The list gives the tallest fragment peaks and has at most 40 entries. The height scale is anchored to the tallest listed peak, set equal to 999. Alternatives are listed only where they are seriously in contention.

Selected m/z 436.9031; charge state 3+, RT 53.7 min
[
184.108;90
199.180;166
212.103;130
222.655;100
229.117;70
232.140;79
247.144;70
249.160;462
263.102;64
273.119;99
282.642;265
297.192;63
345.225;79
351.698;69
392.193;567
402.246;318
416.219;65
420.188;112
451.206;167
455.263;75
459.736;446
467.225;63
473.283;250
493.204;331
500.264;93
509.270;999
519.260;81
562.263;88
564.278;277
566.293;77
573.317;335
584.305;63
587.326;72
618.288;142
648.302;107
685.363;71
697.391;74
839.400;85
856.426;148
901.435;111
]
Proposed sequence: YKVSEEELRR
Assignment confidence: 0.99
Could also be: none in contention
Mods: none
Molecular formula: C56H93N17O19
Calculated mass: 1307.6834 Da
Error: +3.1 ppm
Intensity explained: 33%
Bond coverage: 6 of 9
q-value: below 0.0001
Organism: Chlorobaculum tepidum
Observed mass: 1307.687 Da
Order not shown by the fragments: L8-R10
What each peak is:
[
184.108;90 "none"
199.180;166 "none"
212.103;130 "none"
222.655;100 "y3++"
229.117;70 "none"
232.140;79 "none"
247.144;70 "none"
249.160;462 "none"
263.102;64 "none"
273.119;99 "none"
282.642;265 "none"
297.192;63 "none"
345.225;79 "none"
351.698;69 "y5++"
392.193;567 "none"
402.246;318 "none"
416.219;65 "y6++"
420.188;112 "none"
451.206;167 "none"
455.263;75 "none"
459.736;446 "y7++"
467.225;63 "none"
473.283;250 "none"
493.204;331 "none"
500.264;93 "y8-H2O++"
509.270;999 "y8++"
519.260;81 "none"
562.263;88 "none"
564.278;277 "none"
566.293;77 "none"
573.317;335 "y9++"
584.305;63 "none"
587.326;72 "none"
618.288;142 "none"
648.302;107 "none"
685.363;71 "y5-NH3"
697.391;74 "none"
839.400;85 "none"
856.426;148 "none"
901.435;111 "y7-NH3"
]

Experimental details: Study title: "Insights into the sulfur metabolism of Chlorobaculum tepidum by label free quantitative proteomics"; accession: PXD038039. Organism of origin: Chlorobaculum tepidum TLS. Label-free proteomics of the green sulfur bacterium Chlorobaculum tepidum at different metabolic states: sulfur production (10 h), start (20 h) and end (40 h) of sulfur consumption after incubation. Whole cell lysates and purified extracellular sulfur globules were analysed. The sample: material: whole cell lysate; time: 20 hours post incubation. Proteins were digested with trypsin. Fragmentation used: HCD.